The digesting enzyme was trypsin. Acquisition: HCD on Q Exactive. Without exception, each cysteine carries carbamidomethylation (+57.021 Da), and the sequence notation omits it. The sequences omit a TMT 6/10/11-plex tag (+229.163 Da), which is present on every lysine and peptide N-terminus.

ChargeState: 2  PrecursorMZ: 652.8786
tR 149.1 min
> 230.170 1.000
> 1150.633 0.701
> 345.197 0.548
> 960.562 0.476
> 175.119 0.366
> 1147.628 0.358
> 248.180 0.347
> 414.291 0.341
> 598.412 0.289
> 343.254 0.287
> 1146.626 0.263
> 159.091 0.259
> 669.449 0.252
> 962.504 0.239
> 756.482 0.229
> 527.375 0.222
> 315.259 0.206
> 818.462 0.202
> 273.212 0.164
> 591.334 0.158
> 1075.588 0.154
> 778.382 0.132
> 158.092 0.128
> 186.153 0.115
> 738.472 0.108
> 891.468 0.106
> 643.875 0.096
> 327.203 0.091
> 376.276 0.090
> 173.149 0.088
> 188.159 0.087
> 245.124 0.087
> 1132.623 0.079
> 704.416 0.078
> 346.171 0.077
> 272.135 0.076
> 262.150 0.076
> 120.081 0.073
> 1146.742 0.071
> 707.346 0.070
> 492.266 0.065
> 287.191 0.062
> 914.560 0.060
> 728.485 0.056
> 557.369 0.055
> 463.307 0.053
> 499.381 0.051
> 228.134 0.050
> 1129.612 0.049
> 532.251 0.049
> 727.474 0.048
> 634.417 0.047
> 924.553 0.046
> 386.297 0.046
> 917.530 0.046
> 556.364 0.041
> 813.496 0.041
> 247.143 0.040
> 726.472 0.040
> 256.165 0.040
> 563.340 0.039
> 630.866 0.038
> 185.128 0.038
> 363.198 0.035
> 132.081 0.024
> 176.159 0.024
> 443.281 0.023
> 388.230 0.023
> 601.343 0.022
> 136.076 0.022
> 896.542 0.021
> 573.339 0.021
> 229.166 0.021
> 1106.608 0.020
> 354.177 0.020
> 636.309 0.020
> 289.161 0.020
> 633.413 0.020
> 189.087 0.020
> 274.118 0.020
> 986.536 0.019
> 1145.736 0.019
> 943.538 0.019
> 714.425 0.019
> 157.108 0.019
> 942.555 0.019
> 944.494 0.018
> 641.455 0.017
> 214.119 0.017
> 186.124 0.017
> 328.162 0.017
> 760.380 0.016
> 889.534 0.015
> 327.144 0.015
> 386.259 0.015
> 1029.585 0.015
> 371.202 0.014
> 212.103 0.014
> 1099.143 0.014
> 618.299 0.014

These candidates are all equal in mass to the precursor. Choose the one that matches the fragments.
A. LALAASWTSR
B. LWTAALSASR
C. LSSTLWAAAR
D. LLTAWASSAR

The answer is A.

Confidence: 0.99
Assignments: y1+ = 175.119, y2+ = 262.150, y3+ = 363.198, y5+ = 636.309, y6+ = 707.346, y6++ = 354.177, y7+ = 778.382, y8+ = 891.468, y9+ = 962.504, b1+ = 343.254, b2+ = 414.291, b3+ = 527.375, b4+ = 598.412, b5+ = 669.449, b6+ = 756.482, b7+ = 942.555, y1-H2O+ = 157.108, y1-NH3+ = 158.092, y2-NH3+ = 245.124, y3-NH3+ = 346.171, y4-NH3+ = 532.251, y5-H2O+ = 618.299, y9-H2O+ = 944.494, b6-H2O+ = 738.472, b7-H2O+ = 924.553, a1+ = 315.259, a2+ = 386.297, a3+ = 499.381, a5+ = 641.455, a6+ = 728.485, a7+ = 914.560, precursor-H2O++ = 643.875, int. ALA = 256.165, int. ALAA = 327.203, imm(W) = 159.091, intact tag = 230.170